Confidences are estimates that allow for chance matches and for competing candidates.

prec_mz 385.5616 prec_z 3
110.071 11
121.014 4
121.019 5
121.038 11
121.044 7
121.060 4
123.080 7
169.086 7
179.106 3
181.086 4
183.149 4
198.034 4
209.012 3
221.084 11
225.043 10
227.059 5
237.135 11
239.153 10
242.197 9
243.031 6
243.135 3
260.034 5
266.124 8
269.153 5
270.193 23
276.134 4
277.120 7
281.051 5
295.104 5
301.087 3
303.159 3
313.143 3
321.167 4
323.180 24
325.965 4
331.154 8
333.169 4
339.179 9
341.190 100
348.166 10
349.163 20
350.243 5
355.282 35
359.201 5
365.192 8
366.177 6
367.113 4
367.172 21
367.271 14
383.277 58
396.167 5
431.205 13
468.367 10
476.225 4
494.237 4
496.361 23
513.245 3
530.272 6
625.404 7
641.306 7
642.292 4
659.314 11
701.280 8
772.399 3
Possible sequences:
#1 RLILEVHQF (very strong, 99%)
PTMs: none
Calculated monoisotopic mass: 1153.6608 Da
Error: +1.9 ppm
Backbone bonds with an ion: 5 of 8
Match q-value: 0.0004
Protein match: Spectrin beta chain, non-erythrocytic 1 (SPTBN1, Q01082)
Protein's organism: Homo sapiens
Assigned peaks:
110.07  imm(H)
242.20  a2
270.19  b2
276.13  y2-18
277.12  y2-17
348.17  int EVH-18
355.28  a3
365.19  int VHQ
366.18  int EVH
383.28  b3
431.21  y3
468.37  a4
494.24  int EVHQ
496.36  b4
513.25  y4-17
530.27  y4
625.40  b5
641.31  y5-18
642.29  y5-17
659.31  y5
772.40  y6

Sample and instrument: Material from Homo sapiens was analysed. Recorded for this sample: material: primary tumor tissue (colon); clinical group: mucinous adenocarcinoma; extract: HLA class I peptides (W6/32 immunoprecipitation). The experiment did not involve protease digestion of the sample. Measured on Orbitrap Ascend.